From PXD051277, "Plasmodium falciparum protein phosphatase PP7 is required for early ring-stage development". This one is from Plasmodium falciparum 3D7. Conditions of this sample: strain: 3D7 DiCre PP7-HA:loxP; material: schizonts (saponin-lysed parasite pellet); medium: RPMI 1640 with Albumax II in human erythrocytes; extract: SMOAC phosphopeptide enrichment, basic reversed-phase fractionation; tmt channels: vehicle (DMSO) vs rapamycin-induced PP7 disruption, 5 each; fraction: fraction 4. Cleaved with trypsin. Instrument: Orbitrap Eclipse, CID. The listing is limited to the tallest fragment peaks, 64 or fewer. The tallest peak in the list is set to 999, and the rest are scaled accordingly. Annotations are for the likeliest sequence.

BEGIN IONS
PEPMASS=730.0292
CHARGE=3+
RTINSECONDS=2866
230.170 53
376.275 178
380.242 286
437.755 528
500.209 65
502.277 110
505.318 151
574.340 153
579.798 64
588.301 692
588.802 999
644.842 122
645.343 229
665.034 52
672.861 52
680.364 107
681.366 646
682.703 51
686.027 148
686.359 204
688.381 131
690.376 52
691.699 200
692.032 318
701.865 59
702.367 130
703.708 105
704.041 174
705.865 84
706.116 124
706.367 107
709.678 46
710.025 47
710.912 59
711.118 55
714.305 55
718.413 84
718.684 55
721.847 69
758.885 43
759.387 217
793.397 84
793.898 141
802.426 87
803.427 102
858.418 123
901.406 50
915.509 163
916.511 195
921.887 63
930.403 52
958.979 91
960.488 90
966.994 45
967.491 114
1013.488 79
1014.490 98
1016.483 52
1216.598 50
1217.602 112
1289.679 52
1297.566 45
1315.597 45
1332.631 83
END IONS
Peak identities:
ion	m/z
y1 +K(tmt)	376.275
y2 +E	505.318
y6	1013.488
b3^2 +(tmt)-K(tmt)GD	380.242
b4^2 +D	437.755
b5^2 +E	502.277
b7^2 +GD	588.301
b8^2 +I	644.842
b9^2 +N	701.865
b10^2 +N	758.885
y3-98	574.340
y4-98	688.381
y5-98	802.426
y6-98	915.509
y9-98	1216.598
b11-98^2	793.397
whole tag	230.170
b7^2 iso1	588.802
b11-98^2 iso1	793.898
y6 iso1	1014.490
Top candidate: (tmt)-K(tmt)GDDEGDINNS(ph)EK(tmt)
Probability correct: 99%
Modified residues: a TMT 6/10/11-plex tag on the N-terminus, a TMT 6/10/11-plex tag on K1, phosphorylation on S11 and a TMT 6/10/11-plex tag on K13
Chemical formula: C79[13C]12H150N20[15N]3O36P
Theoretical neutral mass: 2187.0665 Da
Precursor mass error: -0.3 ppm
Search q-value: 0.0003
Species: Plasmodium falciparum
Order not shown by the fragments: K1-D3, G6-D7